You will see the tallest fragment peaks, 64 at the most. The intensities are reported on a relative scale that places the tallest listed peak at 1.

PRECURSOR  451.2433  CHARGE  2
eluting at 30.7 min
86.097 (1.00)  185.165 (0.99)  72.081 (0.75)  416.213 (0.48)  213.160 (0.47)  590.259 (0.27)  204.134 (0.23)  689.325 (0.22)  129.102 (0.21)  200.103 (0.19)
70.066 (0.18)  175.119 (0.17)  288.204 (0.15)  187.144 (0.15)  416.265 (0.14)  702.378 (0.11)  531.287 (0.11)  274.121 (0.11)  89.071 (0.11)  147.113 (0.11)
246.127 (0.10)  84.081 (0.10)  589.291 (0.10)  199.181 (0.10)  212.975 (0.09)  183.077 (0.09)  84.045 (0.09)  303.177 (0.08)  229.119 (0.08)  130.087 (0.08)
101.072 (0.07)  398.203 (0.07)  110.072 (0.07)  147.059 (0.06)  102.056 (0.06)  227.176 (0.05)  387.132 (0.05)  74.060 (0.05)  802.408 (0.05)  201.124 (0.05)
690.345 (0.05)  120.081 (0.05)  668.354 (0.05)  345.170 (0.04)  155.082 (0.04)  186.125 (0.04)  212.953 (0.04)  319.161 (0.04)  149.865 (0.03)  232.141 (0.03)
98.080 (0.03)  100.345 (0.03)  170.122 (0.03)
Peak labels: 70.066 is immonium P; 72.081 is immonium V; 84.081 is immonium K-NH3; 86.097 is immonium L/I; 129.102 is y1-H2O; 130.087 is y1-NH3; 147.113 is y1; 185.165 is a2; 186.125 is y2-H2O; 204.134 is y2; 213.160 is b2; 246.127 is VC(pam)-CO internal; 274.121 is VC(pam) internal; 319.161 is y3; 345.170 is y6 2+; 387.132 is C(pam)PD internal; 398.203 is y4-H2O; 416.213 is y4; 590.259 is y5; 689.325 is y6; 802.408 is y7
Best match: VLVC(pam)PDGK - 0.99
PTMs: propionamide on C4
Theoretical neutral mass: 900.4739 Da
Precursor error: -2.0 ppm
Matched intensity: 69%
Bond coverage: 7 of 7
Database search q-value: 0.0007

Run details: The sample material stems from Bos taurus. Sample conditions: strain: German Holstein; material: kidney cortex and medulla; medium: total mixed ration, 15% crude protein. Proteolysis: trypsin. Spectra from Q Exactive HF.